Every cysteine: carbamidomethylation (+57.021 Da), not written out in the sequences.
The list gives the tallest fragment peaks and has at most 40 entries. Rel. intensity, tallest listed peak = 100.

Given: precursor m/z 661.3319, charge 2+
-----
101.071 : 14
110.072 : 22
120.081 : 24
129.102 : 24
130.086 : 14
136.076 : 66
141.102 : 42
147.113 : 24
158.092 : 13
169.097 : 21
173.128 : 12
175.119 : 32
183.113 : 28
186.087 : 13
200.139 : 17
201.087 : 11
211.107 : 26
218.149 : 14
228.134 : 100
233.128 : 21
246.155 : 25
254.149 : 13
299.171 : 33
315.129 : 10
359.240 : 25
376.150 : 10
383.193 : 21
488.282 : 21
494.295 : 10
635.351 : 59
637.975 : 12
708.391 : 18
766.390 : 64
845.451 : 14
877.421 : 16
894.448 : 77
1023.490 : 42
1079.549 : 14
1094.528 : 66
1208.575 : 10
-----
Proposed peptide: LNAEQMFEIAR (0.99)
Formula: C57H92N16O18S
Share of listed intensity explained: 63%
Cleavages seen: 10 of 10
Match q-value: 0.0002
Precursor neutral mass: 1320.649 Da
Fragment assignments: 101.071 = Imm-Q, 120.081 = Imm-F, 158.092 = y1-17, 175.119 = y1, 186.087 = internal NA, 200.139 = a2, 201.087 = internal AE, 211.107 = b2-17, 228.134 = b2, 246.155 = y2, 299.171 = b3, 315.129 = internal NAE, 359.240 = y3, 488.282 = y4, 635.351 = y5, 766.390 = y6, 877.421 = y7-17, 894.448 = y7, 1023.490 = y8, 1094.528 = y9, 1208.575 = y10

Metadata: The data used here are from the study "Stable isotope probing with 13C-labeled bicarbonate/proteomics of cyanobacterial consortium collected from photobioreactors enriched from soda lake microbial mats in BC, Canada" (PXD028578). The analysed material came from Phormidium sp. OSCR. Experimental condition: material: cell pellet; treatment: 13C-bicarbonate (2% 13C); setting: stirred photobioreactor, 16:8 h light:dark. Peptides were generated by digestion with trypsin. Acquired on Q Exactive with HCD.